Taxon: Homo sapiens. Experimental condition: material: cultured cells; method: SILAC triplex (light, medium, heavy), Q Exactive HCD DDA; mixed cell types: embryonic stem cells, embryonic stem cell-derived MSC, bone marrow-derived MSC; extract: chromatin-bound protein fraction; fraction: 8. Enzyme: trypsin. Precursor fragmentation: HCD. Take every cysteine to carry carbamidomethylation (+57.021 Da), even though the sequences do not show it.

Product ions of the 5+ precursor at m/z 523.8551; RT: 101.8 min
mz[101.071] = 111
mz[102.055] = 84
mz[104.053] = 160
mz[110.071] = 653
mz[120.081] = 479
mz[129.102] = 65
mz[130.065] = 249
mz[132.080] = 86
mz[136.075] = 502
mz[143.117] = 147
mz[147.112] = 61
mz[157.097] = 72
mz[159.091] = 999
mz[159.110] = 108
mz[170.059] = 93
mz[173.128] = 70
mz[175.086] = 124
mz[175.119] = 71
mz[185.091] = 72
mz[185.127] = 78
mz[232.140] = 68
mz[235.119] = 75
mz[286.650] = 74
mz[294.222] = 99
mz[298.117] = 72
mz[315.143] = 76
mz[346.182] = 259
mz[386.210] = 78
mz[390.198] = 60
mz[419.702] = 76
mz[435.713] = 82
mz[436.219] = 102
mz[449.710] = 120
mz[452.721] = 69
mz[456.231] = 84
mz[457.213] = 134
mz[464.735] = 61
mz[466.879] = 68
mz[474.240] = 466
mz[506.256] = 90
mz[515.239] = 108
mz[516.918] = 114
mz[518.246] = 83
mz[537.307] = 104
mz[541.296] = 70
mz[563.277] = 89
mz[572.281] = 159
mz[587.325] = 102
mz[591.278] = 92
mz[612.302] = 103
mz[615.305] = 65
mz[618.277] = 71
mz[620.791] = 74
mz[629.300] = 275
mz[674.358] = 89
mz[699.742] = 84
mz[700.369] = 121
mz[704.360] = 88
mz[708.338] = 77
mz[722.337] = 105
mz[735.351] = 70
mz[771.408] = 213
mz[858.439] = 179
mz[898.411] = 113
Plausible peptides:
  HPISHAIDGTNNWWQSPSIQNGR (99%)
Chemical formula: C114H167N37O35
Calculated monoisotopic mass: 2614.2425 Da
Explained intensity: 54%
Cleavages seen: 15 of 22
Source protein: Laminin subunit alpha-1 (LAMA1, P25391)
Location: 80-102
Taxon: Homo sapiens
Precursor neutral mass: 2614.239 Da
Residues the ladder does not order: H1-P2, I3-H5, A6-D8, T10-N11, W14-Q15
Ion assignments:
101.071  Imm-Q
110.071  Imm-H
157.097  internal SP-CO
159.091  Imm-W
175.119  y1
185.091  internal SP
185.127  internal AI
232.140  y2
235.119  b2
286.650  b5^2
315.143  internal WQ
346.182  y3
386.210  y7^2
436.219  b8^2
456.231  y4-H2O
457.213  y4-NH3
464.735  b9^2
474.240  y4
506.256  b10-H2O^2
563.277  b11-H2O^2
572.281  b11^2
587.325  y5
620.791  b12-NH3^2
629.300  b12^2
674.358  y6
722.337  b13^2
771.408  y7
858.439  y8